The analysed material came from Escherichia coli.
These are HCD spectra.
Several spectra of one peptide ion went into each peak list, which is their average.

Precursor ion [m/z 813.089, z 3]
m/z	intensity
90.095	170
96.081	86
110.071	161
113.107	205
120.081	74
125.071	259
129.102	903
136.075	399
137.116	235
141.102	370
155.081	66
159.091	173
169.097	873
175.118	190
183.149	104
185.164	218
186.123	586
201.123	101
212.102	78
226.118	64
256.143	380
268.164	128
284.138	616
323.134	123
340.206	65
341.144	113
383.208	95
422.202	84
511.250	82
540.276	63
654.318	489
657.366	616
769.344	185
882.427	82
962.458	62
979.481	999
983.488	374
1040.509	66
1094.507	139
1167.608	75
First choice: LVK(+57.02)PWVGGYTGKDPLDNTYTR, probability 0.40; alternatively LVKPWVGGYTGK(+57.02)DPLDNTYTR, probability 0.35; alternatively (+57.02)-LVKPWVGGYTGKDPLDNTYTR, probability 0.15
Identified fragments for the leading candidate:
| m/z | ion |
|---|---|
| 136.075 | Imm-Y |
| 159.091 | Imm-W |
| 175.118 | y_1 |
| 185.164 | a_2 |
| 383.208 | PWV internal |
| 422.202 | y_3-NH3 |
| 540.276 | y_4 |
| 654.318 | y_5 |
| 769.344 | y_6 |
| 882.427 | y_7 |
| 962.458 | y_8-NH3 |
| 979.481 | y_8 |
| 1094.507 | y_9 |